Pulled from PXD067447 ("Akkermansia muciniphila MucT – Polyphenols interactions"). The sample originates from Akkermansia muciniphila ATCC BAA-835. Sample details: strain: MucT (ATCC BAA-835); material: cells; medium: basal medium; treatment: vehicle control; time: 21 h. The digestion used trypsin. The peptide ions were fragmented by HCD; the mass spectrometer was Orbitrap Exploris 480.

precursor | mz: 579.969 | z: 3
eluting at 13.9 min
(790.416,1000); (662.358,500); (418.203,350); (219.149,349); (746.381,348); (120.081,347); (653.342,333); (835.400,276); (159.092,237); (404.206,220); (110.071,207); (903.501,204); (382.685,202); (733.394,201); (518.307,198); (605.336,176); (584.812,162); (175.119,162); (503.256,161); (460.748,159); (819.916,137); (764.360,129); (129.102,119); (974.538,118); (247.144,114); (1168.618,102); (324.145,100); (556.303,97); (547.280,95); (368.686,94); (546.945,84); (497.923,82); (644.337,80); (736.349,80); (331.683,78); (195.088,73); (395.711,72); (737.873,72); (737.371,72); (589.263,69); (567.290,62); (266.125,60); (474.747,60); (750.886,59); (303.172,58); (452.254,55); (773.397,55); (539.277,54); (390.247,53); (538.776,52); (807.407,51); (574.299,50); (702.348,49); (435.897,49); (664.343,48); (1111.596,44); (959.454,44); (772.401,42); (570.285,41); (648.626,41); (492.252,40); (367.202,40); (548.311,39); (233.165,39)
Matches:
  VFWHGHAIGAGSGASKR - 0.99
Modifications: none | Explained intensity: 87% | Taxon: Akkermansia muciniphila | Neutral mass: 1736.885 Da | Stretches of unproven order: G13-A14, S15-K16
Peak annotations:
H immonium 110.071
F immonium 120.081
W immonium 159.092
y1 175.119
int HG 195.088
a2 219.149
b2 247.144
int GHA 266.125
y6++ 303.172
int WH 324.145
y7++ 331.683
y8++ 367.202
b6++ 382.685
y3 390.247
y9++ 395.711
b7++ 418.203
y14+++ 435.897
y10++ 452.254
b8++ 474.747
y15+++ 497.923
b9++ 503.256
y5 518.307
b10++ 538.776
b10++ iso1 539.277
y16+++ 546.945
y16+++ iso1 547.280
y12++ 556.303
b11++ 567.290
b4 570.285
parent-NH3+++ 574.299
y13++ 584.812
y6 605.336
y14++ 653.342
y7 662.358
y8 733.394
y15-H2O++ 737.371
y15-NH3++ 737.873
y15++ 746.381
b6 764.360
y9-H2O 772.401
y9-NH3 773.397
y9 790.416
a7 807.407
y16++ 819.916
b7 835.400
y10 903.501
y11 974.538
y12 1111.596
y13 1168.618